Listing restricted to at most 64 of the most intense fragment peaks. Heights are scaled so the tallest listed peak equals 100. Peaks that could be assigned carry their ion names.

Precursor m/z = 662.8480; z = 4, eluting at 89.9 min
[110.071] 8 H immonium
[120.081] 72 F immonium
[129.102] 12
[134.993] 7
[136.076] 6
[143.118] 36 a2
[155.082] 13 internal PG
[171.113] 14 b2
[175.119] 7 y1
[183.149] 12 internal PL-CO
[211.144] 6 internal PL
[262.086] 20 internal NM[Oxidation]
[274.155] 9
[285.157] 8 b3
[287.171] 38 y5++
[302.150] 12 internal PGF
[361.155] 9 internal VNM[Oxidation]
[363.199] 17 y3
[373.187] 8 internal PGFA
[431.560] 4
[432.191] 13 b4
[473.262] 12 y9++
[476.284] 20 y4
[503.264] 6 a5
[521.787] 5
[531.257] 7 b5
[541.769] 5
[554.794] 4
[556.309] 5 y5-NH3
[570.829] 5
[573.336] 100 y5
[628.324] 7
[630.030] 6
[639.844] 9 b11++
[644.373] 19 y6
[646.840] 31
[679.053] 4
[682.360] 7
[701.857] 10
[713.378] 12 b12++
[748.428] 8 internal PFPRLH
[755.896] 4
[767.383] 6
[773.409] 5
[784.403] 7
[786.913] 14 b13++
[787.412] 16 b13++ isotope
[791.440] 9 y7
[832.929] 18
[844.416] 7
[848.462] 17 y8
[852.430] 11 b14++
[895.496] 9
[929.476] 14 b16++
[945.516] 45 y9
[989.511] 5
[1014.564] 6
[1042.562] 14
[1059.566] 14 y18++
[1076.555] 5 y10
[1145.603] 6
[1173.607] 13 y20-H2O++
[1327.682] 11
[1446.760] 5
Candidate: AVNM[Oxidation]VPFPRLHFFMPGFAPLTSR
Certainty: 99%
Precursor error: +2.8 ppm
Explained intensity: 74%
Bonds covered: 15 of 22
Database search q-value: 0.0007
Order not shown by the fragments: A1-V2, P6-H11, T21-S22

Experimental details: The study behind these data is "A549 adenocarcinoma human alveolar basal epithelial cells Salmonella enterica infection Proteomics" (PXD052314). Species listed for the study: Escherichia coli and Homo sapiens. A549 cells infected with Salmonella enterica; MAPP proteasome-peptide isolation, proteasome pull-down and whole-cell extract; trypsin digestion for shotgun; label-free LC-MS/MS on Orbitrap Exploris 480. The peptides under study were measured in the absence of a protease digestion step. How were the spectra acquired? On Orbitrap Exploris 480, using HCD.